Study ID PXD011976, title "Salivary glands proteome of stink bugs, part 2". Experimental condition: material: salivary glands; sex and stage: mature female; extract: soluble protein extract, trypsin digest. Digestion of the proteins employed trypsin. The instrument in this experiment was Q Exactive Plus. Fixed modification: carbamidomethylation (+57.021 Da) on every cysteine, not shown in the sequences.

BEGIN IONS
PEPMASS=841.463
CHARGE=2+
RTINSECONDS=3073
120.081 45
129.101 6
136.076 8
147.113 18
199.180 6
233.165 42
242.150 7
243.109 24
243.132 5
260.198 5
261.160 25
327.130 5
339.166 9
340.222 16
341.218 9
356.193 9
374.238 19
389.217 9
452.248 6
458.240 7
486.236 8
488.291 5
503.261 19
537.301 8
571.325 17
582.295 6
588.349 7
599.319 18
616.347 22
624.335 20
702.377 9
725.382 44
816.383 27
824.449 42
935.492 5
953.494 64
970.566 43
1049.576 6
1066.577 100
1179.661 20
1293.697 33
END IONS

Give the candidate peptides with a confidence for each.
{"FLQNLLEVTSYNIK": "very strong"}

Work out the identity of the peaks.
147.113 -> y1 +K, 260.198 -> y2 +I, 374.238 -> y3 +N, 537.301 -> y4 +Y, 624.335 -> y5 +S, 725.382 -> y6 +T, 824.449 -> y7 +V, 953.494 -> y8 +E, 1066.577 -> y9 +L, 1179.661 -> y10 +L, 1293.697 -> y11 +N, 261.160 -> b2 +FL, 389.217 -> b3 +Q, 503.261 -> b4 +N, 616.347 -> b5 +L, 129.101 -> y1-18, 702.377 -> y12-18^2, 486.236 -> b4-17, 599.319 -> b5-17, 233.165 -> a2, 588.349 -> a5, 242.150 -> internal LQ, 243.109 -> internal QN, 243.132 -> internal LE, 341.218 -> internal NLL, 356.193 -> internal LQN, 120.081 -> immonium F, 136.076 -> immonium Y

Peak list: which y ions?
y1, y2, y3, y4, y5, y6, y7, y8, y9, y10 and y11.